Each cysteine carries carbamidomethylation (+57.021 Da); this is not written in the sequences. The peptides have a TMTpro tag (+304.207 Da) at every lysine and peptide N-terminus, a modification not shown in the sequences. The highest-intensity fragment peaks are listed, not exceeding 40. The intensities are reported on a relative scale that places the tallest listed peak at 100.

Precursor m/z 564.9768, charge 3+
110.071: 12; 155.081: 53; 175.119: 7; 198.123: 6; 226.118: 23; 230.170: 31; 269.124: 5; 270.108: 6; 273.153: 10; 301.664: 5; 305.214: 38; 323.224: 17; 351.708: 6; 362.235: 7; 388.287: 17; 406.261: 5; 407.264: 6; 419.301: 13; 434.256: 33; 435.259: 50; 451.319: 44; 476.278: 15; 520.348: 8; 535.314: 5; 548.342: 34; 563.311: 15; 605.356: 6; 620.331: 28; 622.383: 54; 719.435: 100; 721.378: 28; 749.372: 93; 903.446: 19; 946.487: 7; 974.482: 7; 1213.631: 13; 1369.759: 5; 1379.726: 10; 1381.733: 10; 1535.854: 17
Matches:
1. GNSGEPGAPGNK (prob. 99%)
Modified residues: only the fixed ones; Elemental formula: C59[13C]14H119N17[15N]4O24; Calculated monoisotopic mass: 1691.9088 Da; Precursor error: -0.1 ppm; Matched intensity: 64%; Bonds covered: 9 of 11; Source protein: Collagen alpha-1(I) chain (Col1a1, P11087); Location: 420-431; Precursor neutral mass: 1691.909 Da; Stretches of unproven order: P6-G7, G10-N11
Ions assigned: 155.081 internal PG; 226.118 internal PGA; 269.124 internal PGN; 305.214 tag ion; 351.708 y4-NH3²⁺; 362.235 b1; 451.319 y1; 476.278 b2; 535.314 a3; 563.311 b3; 605.356 y3-NH3; 620.331 b4; 622.383 y3; 719.435 y4; 721.378 a5; 749.372 b5; 903.446 b7; 946.487 a8; 974.482 b8

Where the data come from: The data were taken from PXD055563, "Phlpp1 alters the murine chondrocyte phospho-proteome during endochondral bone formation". The analysed material came from Mus musculus. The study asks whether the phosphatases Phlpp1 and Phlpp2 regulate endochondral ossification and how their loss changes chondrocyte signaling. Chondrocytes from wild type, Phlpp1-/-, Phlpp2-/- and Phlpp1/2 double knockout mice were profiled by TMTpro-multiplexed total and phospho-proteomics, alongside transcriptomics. Recorded for this sample: material: chondrocytes; extract: total protein (unenriched); fraction: 11. Digestion of the proteins employed trypsin. The instrument in this experiment was Orbitrap Fusion Lumos.